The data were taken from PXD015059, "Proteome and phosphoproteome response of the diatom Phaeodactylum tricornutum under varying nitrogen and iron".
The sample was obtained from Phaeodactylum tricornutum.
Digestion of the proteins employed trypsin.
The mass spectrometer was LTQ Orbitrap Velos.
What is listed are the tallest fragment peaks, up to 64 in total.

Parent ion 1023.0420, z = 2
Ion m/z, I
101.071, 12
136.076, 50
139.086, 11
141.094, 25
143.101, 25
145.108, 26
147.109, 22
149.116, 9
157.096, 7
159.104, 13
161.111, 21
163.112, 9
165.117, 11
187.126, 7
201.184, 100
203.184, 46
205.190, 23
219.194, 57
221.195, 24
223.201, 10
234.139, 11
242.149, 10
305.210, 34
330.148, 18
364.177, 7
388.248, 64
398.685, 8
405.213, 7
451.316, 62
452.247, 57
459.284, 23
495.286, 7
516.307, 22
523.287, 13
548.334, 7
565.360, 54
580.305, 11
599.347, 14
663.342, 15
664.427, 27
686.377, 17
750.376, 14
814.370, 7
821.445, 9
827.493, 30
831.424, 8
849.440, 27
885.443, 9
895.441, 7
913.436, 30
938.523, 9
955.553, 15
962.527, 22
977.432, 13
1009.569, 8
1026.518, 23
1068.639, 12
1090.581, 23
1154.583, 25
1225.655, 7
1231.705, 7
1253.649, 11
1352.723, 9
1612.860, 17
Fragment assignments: imm(Q) at 101.071; imm(Y) at 136.076; tag ion at 305.210; int. YLQ at 405.213; y1 at 451.316; b1 at 452.247; b2-64 at 459.284; a2 at 495.286; b3-64 at 516.307; b2 at 523.287; y2-17 at 548.334; y2 at 565.360; b3 at 580.305; b4-64 at 663.342; y3 at 664.427; b5-64 at 750.376; b5 at 814.370; y4 at 827.493; b6-64 at 913.436; y5-17 at 938.523; y5 at 955.553; b6 at 977.432; b7-64 at 1026.518; y6 at 1068.639; b8-64 at 1154.583; y7 at 1231.705
Match: [+304.2054]-M[+15.9949]AGM[+15.9949]SYLQYVNK[+304.2054], secure
Calculated monoisotopic mass: 2044.0583 Da
Cleavages seen: 10 of 11
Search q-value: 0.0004
Protein: Uncharacterized protein (PHATRDRAFT_39529, B7G8W9)
Protein's organism: Phaeodactylum tricornutum
Measured neutral mass: 2044.069 Da